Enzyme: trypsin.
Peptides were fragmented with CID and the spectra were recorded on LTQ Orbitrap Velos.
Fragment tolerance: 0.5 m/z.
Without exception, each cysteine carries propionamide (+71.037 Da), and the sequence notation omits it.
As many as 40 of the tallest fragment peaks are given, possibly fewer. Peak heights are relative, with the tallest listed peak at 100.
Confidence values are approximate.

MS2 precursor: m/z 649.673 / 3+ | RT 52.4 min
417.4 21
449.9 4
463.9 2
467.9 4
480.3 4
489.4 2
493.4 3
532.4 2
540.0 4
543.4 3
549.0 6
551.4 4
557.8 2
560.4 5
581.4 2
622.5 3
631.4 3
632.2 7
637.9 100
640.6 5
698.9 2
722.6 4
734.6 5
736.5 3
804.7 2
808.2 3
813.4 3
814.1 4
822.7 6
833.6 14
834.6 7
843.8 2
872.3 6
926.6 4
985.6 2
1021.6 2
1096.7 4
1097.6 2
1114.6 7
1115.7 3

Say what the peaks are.
480.3 = y4, 551.4 = y5, 622.5 = y6, 736.5 = y7, 833.6 = y8, 417.4 = y8++, 467.9 = y9++, 1021.6 = y10, 722.6 = y14++, 822.7 = y16++, 926.6 = b9, 463.9 = b9++, 1114.6 = b11, 698.9 = b14++, 734.6 = b15++, 1115.7 = b11 M+1

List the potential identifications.
GFVSIAHTLSTPNAAFASR
Match confidence: 0.99
Runners-up: -

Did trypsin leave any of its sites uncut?
No, none.

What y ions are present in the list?
y4, y5, y6, y7, y8, y9, y10, y14 and y16.